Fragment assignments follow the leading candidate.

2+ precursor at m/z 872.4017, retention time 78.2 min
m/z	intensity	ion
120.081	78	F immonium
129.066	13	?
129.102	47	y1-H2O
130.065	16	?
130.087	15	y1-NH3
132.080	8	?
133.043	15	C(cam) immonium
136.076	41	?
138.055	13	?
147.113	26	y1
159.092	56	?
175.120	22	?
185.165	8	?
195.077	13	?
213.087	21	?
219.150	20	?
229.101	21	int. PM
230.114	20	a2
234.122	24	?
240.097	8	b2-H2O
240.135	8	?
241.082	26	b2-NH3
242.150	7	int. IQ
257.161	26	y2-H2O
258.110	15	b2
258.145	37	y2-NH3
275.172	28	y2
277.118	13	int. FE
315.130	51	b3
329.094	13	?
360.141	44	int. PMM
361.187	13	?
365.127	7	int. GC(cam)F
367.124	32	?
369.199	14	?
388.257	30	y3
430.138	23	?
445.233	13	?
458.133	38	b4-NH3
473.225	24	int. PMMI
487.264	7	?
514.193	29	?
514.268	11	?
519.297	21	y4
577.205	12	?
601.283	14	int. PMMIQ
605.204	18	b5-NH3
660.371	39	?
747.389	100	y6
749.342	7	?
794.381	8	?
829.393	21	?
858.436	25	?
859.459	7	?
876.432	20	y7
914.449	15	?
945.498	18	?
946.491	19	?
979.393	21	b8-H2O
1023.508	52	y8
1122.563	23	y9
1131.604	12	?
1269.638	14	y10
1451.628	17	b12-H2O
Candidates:
1. QEGC(cam)FVFEPMMIQK	0.99
Bond coverage: 11 of 13; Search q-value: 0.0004; Stretches of unproven order: Q1-E2, P9-M10

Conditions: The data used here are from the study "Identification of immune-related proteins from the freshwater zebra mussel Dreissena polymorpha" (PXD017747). Material from Dreissena polymorpha was analysed. Peptides were generated by digestion with trypsin. Instrument | Q Exactive HF.